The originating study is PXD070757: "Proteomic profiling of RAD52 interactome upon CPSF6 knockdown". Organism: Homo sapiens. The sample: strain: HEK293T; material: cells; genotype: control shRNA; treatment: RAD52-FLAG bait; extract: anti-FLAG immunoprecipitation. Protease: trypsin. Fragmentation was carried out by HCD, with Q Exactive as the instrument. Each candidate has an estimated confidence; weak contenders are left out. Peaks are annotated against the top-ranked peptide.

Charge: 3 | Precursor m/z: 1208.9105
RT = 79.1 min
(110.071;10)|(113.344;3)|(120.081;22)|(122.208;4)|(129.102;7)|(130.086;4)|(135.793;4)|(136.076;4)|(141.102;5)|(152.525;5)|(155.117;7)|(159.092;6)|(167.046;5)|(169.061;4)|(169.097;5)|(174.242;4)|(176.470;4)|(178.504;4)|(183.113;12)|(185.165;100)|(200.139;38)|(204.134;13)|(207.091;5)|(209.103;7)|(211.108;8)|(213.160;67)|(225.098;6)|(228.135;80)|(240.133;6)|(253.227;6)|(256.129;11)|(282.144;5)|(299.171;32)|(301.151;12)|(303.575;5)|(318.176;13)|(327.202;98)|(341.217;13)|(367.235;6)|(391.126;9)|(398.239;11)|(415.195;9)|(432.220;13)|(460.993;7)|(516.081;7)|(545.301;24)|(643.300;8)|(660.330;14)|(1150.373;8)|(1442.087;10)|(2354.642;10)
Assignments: 204.134 -> y_2 +GK, 318.176 -> y_3 +N, 432.220 -> y_4 +N, 545.301 -> y_5 +L, 660.330 -> y_6 +D, 213.160 -> b_2 +VI, 327.202 -> b_3 +N, 129.102 -> y_1-H2O, 130.086 -> y_1-NH3, 301.151 -> y_3-NH3, 415.195 -> y_4-NH3, 643.300 -> y_6-NH3, 185.165 -> a_2, 200.139 -> int. IN-CO, 209.103 -> int. AH, 225.098 -> int. HS, 228.135 -> int. IN, 299.171 -> int. NLA, 341.217 -> int. INL, 391.126 -> int. NEM(+15.99), 110.071 -> H immonium, 120.081 -> F immonium, 136.076 -> Y immonium, 159.092 -> W immonium
Candidates, best first: {"VINLANEM(+15.99)FGYNGWAHSITQQNVDFVDLNNGK": "tentative"}